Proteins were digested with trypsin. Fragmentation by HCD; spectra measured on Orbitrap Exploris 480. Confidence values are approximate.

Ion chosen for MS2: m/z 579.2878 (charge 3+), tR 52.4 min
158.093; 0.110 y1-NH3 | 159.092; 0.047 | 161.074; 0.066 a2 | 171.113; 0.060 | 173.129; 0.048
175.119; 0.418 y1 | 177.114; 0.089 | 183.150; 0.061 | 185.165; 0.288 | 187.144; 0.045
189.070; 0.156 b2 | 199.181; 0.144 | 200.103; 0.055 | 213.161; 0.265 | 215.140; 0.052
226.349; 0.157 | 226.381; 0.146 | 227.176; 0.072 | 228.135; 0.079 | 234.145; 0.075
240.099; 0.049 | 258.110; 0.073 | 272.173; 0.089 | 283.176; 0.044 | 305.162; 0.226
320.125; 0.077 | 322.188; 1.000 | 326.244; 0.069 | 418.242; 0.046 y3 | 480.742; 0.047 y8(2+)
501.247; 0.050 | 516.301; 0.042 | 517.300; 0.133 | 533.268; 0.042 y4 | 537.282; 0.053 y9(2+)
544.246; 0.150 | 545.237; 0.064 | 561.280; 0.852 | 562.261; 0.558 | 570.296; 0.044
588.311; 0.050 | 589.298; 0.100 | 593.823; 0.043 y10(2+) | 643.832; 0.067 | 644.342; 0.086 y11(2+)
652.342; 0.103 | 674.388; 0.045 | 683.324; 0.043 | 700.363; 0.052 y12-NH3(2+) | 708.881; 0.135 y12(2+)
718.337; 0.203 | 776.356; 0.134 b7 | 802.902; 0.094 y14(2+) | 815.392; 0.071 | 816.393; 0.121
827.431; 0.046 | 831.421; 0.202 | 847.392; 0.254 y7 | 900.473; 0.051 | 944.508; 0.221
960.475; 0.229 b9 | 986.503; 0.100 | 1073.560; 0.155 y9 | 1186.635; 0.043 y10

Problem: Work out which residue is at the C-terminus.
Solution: Arginine (R)

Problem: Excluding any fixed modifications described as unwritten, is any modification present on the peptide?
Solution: None to report.

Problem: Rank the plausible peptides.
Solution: MGMETLLLANEDKDR
How sure: 90%

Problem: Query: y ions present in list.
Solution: y1, y3, y4, y7, y8, y9, y10, y11, y12 and y14.

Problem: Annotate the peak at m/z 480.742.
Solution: m/z: 480.742 | Ion: y8(2+) | Description: the last 8 residues (LANEDKDR), charge 2+

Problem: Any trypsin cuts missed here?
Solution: 1 left uncut: after K13.